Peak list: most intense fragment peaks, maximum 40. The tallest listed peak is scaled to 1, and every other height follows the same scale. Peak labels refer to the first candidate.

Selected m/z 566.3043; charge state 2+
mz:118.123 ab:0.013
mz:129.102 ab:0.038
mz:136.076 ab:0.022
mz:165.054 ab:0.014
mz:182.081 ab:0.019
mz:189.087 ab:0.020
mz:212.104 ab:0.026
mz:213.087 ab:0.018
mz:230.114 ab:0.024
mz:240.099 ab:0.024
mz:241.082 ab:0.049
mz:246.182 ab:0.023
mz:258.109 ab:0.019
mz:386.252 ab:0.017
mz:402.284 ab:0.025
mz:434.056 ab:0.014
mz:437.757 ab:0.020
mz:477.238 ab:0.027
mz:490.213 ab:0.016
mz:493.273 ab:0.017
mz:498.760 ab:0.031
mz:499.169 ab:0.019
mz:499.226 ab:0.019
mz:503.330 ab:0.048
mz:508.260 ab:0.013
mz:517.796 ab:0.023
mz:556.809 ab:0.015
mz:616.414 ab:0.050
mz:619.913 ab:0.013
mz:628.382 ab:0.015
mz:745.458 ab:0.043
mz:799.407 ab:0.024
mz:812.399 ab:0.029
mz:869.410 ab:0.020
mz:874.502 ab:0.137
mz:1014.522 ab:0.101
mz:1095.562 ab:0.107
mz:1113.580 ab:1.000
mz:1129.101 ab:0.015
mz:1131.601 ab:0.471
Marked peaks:
y2	246.18
y3	402.28
y4	503.33
y5	616.41
y6	745.46
y7	874.50
y7 2+	437.76
b2	258.11
b8	1014.52
y8-H2O 2+	493.27
b2-H2O	240.10
b2-NH3	241.08
b4-NH3	499.17
b8-H2O 2+	498.76
a2	230.11
precursor	1131.60
int(TRK)	386.25
Proposed peptide: QEEELTRKV [firm]
Modified residues: none
Mass error: +0.8 ppm
Share of listed intensity explained: 42%
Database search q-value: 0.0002
Protein: Coiled-coil alpha-helical rod protein 1 (CCHCR1, Q8TD31)
Protein positions: 308-316
Organism: Homo sapiens
Observed mass: 1130.594 Da

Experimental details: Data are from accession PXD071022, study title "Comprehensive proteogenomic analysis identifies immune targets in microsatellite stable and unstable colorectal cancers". This sample is of Homo sapiens origin. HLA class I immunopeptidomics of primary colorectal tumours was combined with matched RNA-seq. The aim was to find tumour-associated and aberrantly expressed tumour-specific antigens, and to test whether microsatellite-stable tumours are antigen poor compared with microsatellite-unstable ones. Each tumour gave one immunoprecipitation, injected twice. Protease treatment was omitted before the peptides were measured. Mass spectrometer: Orbitrap Ascend.